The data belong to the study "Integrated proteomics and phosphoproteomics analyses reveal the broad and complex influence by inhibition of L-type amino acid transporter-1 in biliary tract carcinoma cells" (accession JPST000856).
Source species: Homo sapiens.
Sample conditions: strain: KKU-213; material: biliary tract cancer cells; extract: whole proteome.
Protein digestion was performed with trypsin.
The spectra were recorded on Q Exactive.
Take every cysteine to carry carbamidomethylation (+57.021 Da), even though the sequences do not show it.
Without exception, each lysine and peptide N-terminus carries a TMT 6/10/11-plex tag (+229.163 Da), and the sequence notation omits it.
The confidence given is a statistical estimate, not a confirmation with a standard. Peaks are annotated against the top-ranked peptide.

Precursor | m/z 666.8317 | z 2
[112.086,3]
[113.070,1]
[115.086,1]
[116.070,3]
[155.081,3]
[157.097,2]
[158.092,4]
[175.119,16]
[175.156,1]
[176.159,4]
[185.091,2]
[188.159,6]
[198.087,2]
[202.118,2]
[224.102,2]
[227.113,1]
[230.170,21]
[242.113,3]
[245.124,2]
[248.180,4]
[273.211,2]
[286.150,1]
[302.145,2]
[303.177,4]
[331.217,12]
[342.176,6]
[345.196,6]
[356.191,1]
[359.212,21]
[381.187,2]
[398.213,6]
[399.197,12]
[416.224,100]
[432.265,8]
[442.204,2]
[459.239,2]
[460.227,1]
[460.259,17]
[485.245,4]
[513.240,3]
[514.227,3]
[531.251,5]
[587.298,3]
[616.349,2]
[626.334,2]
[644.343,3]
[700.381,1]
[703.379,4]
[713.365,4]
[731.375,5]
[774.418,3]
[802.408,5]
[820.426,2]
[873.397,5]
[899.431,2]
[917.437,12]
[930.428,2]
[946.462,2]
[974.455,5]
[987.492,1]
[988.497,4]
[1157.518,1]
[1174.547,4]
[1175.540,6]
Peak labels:
| m/z | ion |
|---|---|
| 112.086 | R-NH3 immonium |
| 155.081 | GP internal |
| 157.097 | PS-CO internal |
| 158.092 | y1-NH3 |
| 175.119 | y1 |
| 185.091 | PS internal |
| 224.102 | GPS-H2O internal |
| 230.170 | intact tag |
| 242.113 | GPS internal |
| 245.124 | y2-NH3 |
| 331.217 | a1 |
| 342.176 | y3-NH3 |
| 359.212 | b1 |
| 398.213 | y4-H2O |
| 399.197 | y4-NH3 |
| 416.224 | y4 |
| 432.265 | a2 |
| 460.259 | b2 |
| 513.240 | y5-H2O |
| 514.227 | y5-NH3 |
| 531.251 | y5 |
| 616.349 | a4 |
| 626.334 | b4-H2O |
| 644.343 | b4 |
| 703.379 | a5 |
| 713.365 | b5-H2O |
| 731.375 | b5 |
| 774.418 | a6 |
| 802.408 | b6 |
| 873.397 | y9 |
| 899.431 | b7-H2O |
| 917.437 | b7 |
| 946.462 | a8 |
| 974.455 | b8 |
Assignment: ETPSSAN(deam)GPSR [99%]
Chemical formula: C51[13C]4H90N15[15N]O22; Calculated mass: 1331.6520 Da; Mass error: -2.4 ppm; Intensity explained: 79%; Protein match: BAG family molecular chaperone regulator 3 (BAG3, O95817); Measured neutral mass: 1331.649 Da